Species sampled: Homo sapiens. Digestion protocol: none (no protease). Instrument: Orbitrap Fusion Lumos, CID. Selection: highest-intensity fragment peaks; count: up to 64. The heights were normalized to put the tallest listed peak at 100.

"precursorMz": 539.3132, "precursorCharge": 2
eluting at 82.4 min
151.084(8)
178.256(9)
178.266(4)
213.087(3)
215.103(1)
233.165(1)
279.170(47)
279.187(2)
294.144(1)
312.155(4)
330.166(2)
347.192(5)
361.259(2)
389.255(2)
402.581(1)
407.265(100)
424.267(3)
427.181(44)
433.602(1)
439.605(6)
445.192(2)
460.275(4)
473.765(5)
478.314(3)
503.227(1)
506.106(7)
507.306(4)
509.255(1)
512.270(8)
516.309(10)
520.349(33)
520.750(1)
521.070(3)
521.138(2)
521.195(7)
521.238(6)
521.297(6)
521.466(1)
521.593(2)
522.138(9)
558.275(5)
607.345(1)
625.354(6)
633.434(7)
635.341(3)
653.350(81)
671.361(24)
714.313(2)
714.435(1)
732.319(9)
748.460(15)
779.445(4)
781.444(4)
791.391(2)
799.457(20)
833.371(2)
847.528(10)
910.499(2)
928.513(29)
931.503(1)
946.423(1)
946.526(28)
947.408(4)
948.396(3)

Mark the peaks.
279.170 y2, 407.265 y3, 520.349 y4, 633.434 y5, 748.460 y6, 847.528 y7, 424.267 y7++, 330.166 b3, 445.192 b4, 558.275 b5, 671.361 b6, 799.457 b7, 946.526 b8, 473.765 b8++, 389.255 y3-H2O, 213.087 b2-H2O, 312.155 b3-H2O, 427.181 b4-H2O, 653.350 b6-H2O, 781.444 b7-H2O, 928.513 b8-H2O, 215.103 internal-VD

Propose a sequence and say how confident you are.
ETVDLIKFI (prob. 0.99)

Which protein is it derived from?
AF4/FMR2 family member 1 (AFF1, P51825), residues 1021 to 1029.

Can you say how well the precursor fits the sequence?
That is an error of +0.1 ppm, since the calculated m/z is 539.3132.